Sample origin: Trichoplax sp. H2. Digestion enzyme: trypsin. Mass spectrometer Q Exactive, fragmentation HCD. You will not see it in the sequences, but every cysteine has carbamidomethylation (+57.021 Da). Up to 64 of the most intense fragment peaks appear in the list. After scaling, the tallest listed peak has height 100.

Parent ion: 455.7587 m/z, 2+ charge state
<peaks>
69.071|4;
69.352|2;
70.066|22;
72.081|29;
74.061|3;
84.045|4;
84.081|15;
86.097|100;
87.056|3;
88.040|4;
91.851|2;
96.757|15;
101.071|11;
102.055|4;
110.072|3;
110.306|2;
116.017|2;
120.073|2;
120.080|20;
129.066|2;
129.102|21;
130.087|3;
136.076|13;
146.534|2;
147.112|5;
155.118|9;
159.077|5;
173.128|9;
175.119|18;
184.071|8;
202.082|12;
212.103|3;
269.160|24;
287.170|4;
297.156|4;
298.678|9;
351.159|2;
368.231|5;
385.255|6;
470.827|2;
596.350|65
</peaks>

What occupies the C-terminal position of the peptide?
R = arginine.

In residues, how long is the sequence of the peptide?
Residue count: 9.

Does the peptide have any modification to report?
No modification to report.

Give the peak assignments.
{"175.119": "y1", "385.255": "y3", "596.350": "y5", "298.678": "y5++", "202.082": "b3", "368.231": "y3-NH3", "184.071": "b3-H2O", "297.156": "b4-H2O", "87.056": "a2", "212.103": "int. PN", "70.066": "imm P", "86.097": "imm L/I"}

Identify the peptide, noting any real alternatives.
1. GGSIPNPLR | 0.90

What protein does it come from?
Probable ATP-dependent RNA helicase DDX23 (TRIADDRAFT_50105, B3RQJ1, Trichoplax adhaerens), residues 285 to 293.

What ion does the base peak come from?
The m/z 86.097 peak is imm L/I, meaning the immonium ion of leucine or isoleucine.

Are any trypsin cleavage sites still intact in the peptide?
No, none.

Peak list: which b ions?
b3.